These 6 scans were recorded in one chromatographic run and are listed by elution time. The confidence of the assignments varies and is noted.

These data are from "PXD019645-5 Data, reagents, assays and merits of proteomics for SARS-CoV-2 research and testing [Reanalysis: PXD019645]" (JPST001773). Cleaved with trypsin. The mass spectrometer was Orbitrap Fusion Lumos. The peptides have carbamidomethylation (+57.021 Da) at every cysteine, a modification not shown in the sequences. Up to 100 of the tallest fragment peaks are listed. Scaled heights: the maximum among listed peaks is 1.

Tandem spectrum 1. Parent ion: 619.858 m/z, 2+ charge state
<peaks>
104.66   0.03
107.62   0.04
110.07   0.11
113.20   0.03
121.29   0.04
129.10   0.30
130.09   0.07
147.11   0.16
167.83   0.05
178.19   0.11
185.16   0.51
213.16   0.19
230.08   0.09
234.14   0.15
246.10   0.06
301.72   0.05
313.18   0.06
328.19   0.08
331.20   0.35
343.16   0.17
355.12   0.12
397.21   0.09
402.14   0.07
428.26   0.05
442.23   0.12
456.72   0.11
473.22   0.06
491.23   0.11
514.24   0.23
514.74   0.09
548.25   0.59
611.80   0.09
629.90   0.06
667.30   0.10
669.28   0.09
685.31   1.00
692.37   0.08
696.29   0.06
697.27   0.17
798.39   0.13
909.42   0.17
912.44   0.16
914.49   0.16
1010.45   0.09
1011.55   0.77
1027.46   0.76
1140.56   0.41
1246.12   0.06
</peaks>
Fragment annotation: none made
Assignment: not identified

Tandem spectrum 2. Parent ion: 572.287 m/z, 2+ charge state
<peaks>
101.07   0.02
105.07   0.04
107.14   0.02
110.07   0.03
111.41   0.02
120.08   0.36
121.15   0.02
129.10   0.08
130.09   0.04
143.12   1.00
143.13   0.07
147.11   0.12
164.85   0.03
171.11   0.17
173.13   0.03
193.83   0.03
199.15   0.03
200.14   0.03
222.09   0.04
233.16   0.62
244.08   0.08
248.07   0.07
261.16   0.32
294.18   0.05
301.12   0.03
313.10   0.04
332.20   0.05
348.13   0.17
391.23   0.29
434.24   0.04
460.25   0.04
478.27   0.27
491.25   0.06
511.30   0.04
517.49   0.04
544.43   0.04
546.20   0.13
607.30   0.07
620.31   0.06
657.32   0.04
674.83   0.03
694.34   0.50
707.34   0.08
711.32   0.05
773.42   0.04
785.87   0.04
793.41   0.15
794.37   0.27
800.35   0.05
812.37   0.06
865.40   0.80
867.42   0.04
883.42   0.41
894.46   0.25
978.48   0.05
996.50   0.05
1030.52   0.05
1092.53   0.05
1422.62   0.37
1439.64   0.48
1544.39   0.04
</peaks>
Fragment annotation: none made
Assignment: not identified

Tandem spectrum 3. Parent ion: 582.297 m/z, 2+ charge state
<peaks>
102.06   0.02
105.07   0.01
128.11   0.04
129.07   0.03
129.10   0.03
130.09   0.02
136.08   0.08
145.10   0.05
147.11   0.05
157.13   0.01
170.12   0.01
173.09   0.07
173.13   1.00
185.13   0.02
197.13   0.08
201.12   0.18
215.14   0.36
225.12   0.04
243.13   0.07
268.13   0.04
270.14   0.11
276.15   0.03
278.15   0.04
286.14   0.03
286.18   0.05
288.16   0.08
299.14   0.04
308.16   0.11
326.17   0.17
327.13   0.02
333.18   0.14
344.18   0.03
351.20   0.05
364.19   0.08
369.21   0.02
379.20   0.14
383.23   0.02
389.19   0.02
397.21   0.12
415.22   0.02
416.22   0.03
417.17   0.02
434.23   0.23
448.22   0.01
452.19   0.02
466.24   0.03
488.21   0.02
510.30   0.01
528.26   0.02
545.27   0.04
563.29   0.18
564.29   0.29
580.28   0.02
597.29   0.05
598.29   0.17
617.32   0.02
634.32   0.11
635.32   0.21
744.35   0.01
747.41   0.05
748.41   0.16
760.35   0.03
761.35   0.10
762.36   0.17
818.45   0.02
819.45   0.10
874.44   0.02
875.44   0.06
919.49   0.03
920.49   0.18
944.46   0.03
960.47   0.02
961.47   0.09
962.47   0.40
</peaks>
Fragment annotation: none made
Assignment: no peptide assigned
Seems to contain ions of: SISLYYTGEK [z=2] - y1 at 147.11 | b2 at 201.12 | y2 at 276.15 | b3 at 288.16 | y3 at 333.18 | y4 at 434.23 | y5 at 597.29 | y6 at 760.35 | y8 at 960.47

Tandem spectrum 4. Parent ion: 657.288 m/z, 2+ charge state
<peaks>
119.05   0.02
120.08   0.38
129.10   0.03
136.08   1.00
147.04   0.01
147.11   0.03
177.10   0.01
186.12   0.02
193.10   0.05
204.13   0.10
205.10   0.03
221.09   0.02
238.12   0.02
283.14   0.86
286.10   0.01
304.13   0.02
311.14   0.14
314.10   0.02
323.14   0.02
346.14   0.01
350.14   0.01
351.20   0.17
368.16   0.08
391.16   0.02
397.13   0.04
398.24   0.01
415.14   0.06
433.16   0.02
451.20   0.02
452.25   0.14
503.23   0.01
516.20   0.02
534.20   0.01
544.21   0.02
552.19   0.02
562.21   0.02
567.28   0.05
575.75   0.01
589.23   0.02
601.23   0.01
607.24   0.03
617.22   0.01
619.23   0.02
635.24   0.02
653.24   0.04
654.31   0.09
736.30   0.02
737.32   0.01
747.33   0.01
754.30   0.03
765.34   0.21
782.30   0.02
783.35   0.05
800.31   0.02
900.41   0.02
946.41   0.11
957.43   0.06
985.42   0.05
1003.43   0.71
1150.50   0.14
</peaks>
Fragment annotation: none made
Assignment: none found

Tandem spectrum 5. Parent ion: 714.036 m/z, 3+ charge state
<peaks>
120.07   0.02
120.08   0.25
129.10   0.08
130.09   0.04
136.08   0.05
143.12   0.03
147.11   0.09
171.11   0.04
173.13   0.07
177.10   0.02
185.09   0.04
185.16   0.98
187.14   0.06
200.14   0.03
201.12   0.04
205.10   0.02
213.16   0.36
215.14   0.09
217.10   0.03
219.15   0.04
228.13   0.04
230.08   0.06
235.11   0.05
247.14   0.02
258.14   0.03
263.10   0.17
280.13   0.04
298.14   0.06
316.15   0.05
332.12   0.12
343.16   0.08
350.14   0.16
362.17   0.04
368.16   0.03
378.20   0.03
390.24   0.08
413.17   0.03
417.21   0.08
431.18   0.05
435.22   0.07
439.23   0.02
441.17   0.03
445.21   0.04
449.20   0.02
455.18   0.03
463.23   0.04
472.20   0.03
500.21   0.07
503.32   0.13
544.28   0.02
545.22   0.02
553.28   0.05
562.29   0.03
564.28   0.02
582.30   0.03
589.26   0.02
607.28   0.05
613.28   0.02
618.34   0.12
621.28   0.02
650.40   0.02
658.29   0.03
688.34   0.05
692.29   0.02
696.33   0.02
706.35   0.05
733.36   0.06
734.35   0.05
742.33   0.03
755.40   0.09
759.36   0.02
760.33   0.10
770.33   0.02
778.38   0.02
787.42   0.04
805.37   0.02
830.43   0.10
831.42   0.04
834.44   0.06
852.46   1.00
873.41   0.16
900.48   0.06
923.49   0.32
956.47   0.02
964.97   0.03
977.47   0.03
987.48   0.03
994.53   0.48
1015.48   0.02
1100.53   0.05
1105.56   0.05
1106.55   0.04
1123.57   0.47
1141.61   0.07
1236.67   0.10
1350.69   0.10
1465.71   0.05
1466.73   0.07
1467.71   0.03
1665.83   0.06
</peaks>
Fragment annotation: none made
Assignment: none found

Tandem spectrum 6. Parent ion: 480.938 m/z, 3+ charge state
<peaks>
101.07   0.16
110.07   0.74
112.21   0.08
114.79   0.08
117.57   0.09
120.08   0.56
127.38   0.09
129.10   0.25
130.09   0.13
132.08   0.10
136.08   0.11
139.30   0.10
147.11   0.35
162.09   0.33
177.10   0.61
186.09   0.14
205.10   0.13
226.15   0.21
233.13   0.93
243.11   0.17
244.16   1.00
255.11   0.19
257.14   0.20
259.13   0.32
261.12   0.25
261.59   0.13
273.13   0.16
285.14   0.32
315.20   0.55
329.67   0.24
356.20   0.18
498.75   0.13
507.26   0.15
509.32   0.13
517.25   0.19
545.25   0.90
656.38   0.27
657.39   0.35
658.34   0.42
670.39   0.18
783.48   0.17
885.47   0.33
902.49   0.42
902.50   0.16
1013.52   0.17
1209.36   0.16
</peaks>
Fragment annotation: y1 at 147.11 | y2 at 244.16 | y7 at 783.48 | b4 at 545.25 | b4^2 at 273.13 | b5 at 658.34 | b5^2 at 329.67 | y1-H2O at 129.10 | y1-NH3 at 130.09 | y2-H2O at 226.15 | internal-KVS at 315.20 | immonium Q at 101.07
Assignment: RQEMIPKVSQPK 75%